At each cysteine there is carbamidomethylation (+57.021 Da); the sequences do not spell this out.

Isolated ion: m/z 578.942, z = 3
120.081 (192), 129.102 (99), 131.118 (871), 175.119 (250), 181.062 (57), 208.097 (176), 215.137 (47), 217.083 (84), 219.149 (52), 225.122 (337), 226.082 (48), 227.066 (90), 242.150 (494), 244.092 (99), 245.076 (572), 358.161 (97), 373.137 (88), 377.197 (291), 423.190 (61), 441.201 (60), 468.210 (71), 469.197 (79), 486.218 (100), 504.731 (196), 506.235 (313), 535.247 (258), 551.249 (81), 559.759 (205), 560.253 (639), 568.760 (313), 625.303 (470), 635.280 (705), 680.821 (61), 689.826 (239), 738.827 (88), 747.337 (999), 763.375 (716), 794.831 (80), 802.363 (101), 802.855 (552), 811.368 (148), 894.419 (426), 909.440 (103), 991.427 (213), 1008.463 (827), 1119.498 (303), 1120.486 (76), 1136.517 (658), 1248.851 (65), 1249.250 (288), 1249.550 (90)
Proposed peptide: LQDEIQNMKEEMAR
Conf.: confident, 99%
Modified residues: none
Monoisotopic mass: 1733.8077 Da
Share of listed intensity explained: 80%
Protein: Vimentin (VIM, P08670)
Location: 365-378
Neutral mass: 1733.804 Da
Order taken from the database: M12-A13
Interpreted peaks:
mz,ion
175.119,y1
217.083,int DE-CO
225.122,b2-NH3
227.066,int DE-H2O
242.150,b2
244.092,int QD
245.076,int DE
358.161,int DEI
373.137,int QDE
377.197,y3
468.210,b4-H2O
469.197,b4-NH3
486.218,b4
504.731,y8++
506.235,y4
559.759,y9-H2O++
560.253,y9-NH3++
568.760,y9++
625.303,y10++
635.280,y5
680.821,y11-H2O++
689.826,y11++
738.827,y12-NH3++
747.337,y12++
763.375,y6
802.363,y13-H2O++
802.855,y13-NH3++
811.368,y13++
894.419,y7
991.427,y8-NH3
1008.463,y8
1119.498,y9-NH3
1136.517,y9

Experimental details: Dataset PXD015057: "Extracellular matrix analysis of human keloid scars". The sample was taken from Homo sapiens. Sample conditions: material: dermis (de-epithelialized skin); extract: 0.5 M sodium chloride (loosely bound ECM fraction). The proteins were cleaved with trypsin. Spectra from Q Exactive.